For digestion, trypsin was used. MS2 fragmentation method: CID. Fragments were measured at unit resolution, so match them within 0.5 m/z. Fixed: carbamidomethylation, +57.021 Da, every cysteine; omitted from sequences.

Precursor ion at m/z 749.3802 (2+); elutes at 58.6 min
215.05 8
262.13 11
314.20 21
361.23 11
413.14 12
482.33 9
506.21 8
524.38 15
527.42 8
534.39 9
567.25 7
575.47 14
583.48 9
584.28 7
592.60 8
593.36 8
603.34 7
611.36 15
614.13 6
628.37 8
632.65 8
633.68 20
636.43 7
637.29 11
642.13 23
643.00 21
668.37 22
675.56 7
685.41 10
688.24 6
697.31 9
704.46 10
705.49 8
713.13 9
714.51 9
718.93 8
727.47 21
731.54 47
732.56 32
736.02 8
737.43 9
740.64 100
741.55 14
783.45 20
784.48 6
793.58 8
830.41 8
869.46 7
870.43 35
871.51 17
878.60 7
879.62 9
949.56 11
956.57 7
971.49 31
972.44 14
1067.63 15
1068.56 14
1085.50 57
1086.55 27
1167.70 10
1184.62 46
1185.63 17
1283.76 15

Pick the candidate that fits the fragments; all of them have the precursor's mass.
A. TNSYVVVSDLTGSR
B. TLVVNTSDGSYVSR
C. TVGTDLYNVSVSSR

B

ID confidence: 0.99
What each peak is:
* 215.05 = b2
* 262.13 = y2
* 314.20 = b3
* 361.23 = y3
* 506.21 = y4-H2O
* 524.38 = y4
* 527.42 = b5
* 534.39 = y10-H2O++
* 611.36 = y5 or b6-NH3
* 628.37 = b6
* 668.37 = y6
* 740.64 = precursor-H2O++
* 783.45 = y7
* 784.48 = y7 iso1
* 830.41 = b8
* 869.46 = b9-H2O
* 870.43 = y8
* 871.51 = y8 iso1
* 956.57 = b10-H2O
* 971.49 = y9
* 972.44 = y9 iso1
* 1085.50 = y10
* 1086.55 = y10 iso1
* 1184.62 = y11
* 1185.63 = y11 iso1
* 1283.76 = y12